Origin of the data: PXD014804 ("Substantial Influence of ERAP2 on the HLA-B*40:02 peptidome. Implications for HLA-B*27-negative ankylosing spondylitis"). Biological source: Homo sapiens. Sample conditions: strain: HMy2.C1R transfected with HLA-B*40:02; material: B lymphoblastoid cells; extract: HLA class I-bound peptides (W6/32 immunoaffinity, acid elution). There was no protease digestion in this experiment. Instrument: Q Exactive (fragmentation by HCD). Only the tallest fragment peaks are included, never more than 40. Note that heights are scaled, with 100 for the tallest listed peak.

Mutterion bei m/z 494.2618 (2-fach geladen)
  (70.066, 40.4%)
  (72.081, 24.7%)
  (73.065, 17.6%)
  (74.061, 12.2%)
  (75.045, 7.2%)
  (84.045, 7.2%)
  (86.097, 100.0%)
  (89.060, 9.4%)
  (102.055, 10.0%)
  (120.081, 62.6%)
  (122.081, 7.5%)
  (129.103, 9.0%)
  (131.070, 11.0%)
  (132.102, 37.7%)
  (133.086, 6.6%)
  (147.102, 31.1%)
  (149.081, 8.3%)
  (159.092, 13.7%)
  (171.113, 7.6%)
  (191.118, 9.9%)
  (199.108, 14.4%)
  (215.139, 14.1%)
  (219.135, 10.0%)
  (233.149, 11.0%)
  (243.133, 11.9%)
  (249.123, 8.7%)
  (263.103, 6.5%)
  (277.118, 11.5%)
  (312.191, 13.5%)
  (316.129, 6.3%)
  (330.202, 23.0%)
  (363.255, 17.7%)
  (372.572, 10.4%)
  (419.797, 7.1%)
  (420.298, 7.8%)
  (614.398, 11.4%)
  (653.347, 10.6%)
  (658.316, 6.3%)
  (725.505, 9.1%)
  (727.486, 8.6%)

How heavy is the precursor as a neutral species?
(m/z − 1.00728) × 2 = 986.509 Da.

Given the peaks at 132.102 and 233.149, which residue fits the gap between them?
They sit 101.047 apart, and that matches threonine (T) (residue mass 101.048).

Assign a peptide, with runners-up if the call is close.
WEQTLPTL
Est. probability: 95%

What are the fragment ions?
- imm. P, 70.066
- imm. T, 74.061
- imm. E-H2O, 84.045
- imm. L/I, 86.097
- imm. E, 102.055
- y1+, 132.102
- imm. W, 159.092
- internal PT-CO, 171.113
- internal PT, 199.108
- y2-H2O+, 215.139
- y2+, 233.149
- y3-H2O+, 312.191
- b2+, 316.129
- y3+, 330.202
- b5+, 658.316

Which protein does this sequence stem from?
Transient receptor potential cation channel subfamily V member 2 (TRPV2, Q9Y5S1), residues 714 to 721.